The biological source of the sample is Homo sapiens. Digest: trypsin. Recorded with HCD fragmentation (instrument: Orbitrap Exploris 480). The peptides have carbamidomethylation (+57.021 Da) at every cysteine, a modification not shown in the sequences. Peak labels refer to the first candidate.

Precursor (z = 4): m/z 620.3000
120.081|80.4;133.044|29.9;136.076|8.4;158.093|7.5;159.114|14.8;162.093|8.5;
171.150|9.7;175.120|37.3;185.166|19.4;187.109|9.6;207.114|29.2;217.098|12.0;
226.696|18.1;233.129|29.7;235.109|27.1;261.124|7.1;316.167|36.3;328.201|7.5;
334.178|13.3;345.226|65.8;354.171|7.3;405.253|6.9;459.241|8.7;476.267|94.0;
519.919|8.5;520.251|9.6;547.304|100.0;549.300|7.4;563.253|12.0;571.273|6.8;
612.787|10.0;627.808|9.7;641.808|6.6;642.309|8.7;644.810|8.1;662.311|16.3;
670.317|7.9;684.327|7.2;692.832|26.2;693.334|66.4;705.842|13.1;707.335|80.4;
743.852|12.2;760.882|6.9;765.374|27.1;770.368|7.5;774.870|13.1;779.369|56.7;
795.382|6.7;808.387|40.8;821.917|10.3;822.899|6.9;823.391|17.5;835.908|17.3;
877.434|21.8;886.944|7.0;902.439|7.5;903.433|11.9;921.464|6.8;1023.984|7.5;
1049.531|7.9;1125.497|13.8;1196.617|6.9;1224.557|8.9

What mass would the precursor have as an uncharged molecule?
With 1.00728 as the proton mass, (m/z − 1.00728) × 4 = 2477.171 Da.

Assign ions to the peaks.
175.12 y1 +R, 345.23 y3 +GI, 476.27 y4 +M, 547.30 y5 +A, 707.34 y6 +C, 354.17 y6++, 808.39 y7 +T, 921.46 y8 +I, 1049.53 y10 +GA, 235.11 b2 +FS, 334.18 b3 +V, 641.81 b11++, 743.85 b13++ +FG, 779.37 b14++ +A, 519.92 b14+++, 835.91 b15++ +I, 158.09 y1-NH3, 328.20 y3-NH3, 459.24 y4-NH3, 217.10 b2-H2O, 316.17 b3-H2O, 770.37 b14-H2O++, 207.11 a2, 159.11 internal-SV-CO, 187.11 internal-SV, 120.08 Imm-F, 133.04 Imm-C(cam), 520.25 b14+++ iso1, 642.31 b11++ iso1

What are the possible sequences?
{"FSVVSDKNHMHFGAITCAMGIR": "99%"}

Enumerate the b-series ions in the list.
b2, b3, b11, b13, b14 and b15.

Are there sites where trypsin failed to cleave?
1 altogether: after K7.